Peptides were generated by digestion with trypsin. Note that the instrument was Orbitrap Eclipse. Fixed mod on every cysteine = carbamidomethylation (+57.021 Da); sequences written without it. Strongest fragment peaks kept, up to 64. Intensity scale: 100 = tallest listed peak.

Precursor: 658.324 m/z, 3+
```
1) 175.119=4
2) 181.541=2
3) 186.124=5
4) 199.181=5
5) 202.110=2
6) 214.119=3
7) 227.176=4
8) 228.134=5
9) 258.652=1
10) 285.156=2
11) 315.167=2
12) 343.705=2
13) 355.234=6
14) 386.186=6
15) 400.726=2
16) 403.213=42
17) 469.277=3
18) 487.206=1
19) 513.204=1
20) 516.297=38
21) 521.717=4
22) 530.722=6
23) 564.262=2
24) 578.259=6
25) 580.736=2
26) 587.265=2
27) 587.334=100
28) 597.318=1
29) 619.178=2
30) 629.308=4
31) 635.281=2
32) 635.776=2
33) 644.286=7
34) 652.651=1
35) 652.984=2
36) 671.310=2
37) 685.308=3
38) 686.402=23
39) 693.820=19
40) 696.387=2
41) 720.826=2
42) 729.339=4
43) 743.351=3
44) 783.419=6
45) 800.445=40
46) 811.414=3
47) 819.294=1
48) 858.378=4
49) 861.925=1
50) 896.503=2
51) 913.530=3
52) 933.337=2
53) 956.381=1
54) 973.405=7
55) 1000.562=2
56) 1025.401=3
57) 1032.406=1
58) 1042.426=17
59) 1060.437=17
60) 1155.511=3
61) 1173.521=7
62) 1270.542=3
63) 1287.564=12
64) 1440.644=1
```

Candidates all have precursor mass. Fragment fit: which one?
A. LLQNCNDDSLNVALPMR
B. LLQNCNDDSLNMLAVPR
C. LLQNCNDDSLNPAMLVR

A; LLQNCNDDSLNVALPMR. Count of matched b and y ions: 22 for A, 18 for B and 17 for C.

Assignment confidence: near certain
Peak assignments: [(175.119, "y1"), (403.213, "y3"), (202.110, "y3²⁺"), (516.297, "y4"), (258.652, "y4²⁺"), (587.334, "y5"), (686.402, "y6"), (343.705, "y6²⁺"), (800.445, "y7"), (400.726, "y7²⁺"), (913.530, "y8"), (1000.562, "y9"), (227.176, "b2"), (355.234, "b3"), (469.277, "b4"), (629.308, "b5"), (743.351, "b6"), (858.378, "b7"), (973.405, "b8"), (1060.437, "b9"), (1173.521, "b10"), (1287.564, "b11"), (386.186, "y3-NH3"), (783.419, "y7-NH3"), (896.503, "y8-NH3"), (956.381, "b8-NH3"), (1042.426, "b9-H2O"), (1155.511, "b10-H2O"), (1270.542, "b11-NH3"), (1440.644, "b13-NH3"), (199.181, "a2"), (652.651, "precursor-NH3³⁺"), (186.124, "int(NV-CO)"), (214.119, "int(NV)"), (228.134, "int(LN)"), (285.156, "int(NVA)"), (315.167, "int(SLN)"), (652.984, "precursor-NH3³⁺+i")]